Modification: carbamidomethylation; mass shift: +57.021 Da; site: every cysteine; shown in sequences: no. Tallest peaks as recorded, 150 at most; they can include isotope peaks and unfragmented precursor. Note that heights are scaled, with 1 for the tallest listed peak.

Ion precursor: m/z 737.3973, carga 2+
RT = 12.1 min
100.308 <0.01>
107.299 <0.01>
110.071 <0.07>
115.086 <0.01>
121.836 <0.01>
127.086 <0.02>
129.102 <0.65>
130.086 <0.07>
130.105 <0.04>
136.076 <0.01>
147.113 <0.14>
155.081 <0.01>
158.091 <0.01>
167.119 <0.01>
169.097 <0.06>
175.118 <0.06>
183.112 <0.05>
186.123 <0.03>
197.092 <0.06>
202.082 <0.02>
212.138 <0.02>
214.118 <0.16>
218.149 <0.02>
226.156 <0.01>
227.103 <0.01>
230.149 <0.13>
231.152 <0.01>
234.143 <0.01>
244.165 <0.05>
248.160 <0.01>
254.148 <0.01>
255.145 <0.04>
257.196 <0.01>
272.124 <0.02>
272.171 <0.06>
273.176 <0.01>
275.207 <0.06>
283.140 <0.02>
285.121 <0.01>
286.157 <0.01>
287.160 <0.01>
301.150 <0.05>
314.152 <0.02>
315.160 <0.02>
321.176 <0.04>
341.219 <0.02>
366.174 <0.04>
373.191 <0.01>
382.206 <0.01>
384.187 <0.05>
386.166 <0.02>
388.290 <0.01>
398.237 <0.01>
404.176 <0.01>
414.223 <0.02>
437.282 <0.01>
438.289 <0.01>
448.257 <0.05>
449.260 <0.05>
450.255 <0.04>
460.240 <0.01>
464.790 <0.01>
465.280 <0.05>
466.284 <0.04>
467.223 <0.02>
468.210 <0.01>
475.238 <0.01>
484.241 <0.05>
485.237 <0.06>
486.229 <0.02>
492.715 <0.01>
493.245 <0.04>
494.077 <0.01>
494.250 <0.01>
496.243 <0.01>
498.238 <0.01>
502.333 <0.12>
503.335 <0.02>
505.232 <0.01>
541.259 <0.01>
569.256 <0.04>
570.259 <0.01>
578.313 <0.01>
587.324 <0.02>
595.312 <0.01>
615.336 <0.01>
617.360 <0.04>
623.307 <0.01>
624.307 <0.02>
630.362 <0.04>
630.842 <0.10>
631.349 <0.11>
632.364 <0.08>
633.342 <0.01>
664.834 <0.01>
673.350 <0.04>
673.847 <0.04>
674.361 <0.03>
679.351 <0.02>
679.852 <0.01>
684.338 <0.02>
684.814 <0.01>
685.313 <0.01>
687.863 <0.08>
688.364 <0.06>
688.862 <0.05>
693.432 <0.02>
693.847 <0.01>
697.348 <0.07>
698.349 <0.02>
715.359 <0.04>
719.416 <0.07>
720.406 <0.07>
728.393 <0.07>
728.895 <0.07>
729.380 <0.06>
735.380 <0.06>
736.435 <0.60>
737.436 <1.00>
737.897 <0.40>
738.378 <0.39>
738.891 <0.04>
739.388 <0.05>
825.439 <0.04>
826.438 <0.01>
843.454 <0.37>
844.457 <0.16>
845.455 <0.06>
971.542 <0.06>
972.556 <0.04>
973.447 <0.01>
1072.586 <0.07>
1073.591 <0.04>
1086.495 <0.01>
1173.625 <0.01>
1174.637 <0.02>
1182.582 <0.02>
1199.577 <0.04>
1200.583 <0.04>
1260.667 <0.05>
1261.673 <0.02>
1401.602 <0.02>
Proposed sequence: VNSTTKPEDGGLKK
Estimated confidence: secure
Error: -2.3 ppm | Matched intensity: 42% | Protein: DDB1- and CUL4-associated factor 1 (DCAF1, Q9Y4B6) | Protein positions: 253-266 | Observed mass: 1472.780 Da
Peaks accounted for:
- 129.102: y1-H2O+
- 130.086: y1-NH3+
- 130.105: y1-H2O+ M+1
- 147.113: y1+
- 186.123: a2+
- 197.092: b2-NH3+
- 202.082: int. NS
- 212.138: int. TK-H2O
- 214.118: b2+
- 226.156: int. KP
- 227.103: int. PE
- 230.149: int. TK
- 231.152: int. TK M+1
- 257.196: y2-H2O+
- 275.207: y2+
- 283.140: b3-H2O+
- 301.150: b3+
- 384.187: b4-H2O+
- 388.290: y3+
- 404.176: int. NSTT
- 485.237: b5-H2O+
- 502.333: y5+
- 503.335: y5+ M+1
- 569.256: int. PEDGGL
- 570.259: int. PEDGGL M+1
- 578.313: y11-H2O++
- 587.324: y11++
- 617.360: y6+
- 630.842: y12++
- 631.349: y12++ M+1
- 679.351: y13-NH3++
- 679.852: y13-NH3++ M+1
- 687.863: y13++
- 688.364: y13++ M+1
- 688.862: y13++ M+2
- 728.393: b7+
- 729.380: y7-NH3+
- 825.439: y8-H2O+
- 826.438: y8-H2O+ M+1
- 843.454: y8+
- 844.457: y8+ M+1
- 845.455: y8+ M+2
- 971.542: y9+
- 1072.586: y10+
- 1073.591: y10+ M+1
- 1086.495: b11+
- 1199.577: b12+
- 1200.583: b12+ M+1
- 1260.667: y12+
- 1261.673: y12+ M+1

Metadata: Sample origin: Homo sapiens. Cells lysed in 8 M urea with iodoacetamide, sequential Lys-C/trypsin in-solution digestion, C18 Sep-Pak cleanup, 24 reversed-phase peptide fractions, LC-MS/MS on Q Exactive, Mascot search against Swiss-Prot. Experimental condition: run type: fraction series; strain: MHCC97H; material: cells; health: hepatocellular carcinoma; method: Q Exactive, data-dependent LC-MS/MS. Ion dissociation was performed by HCD.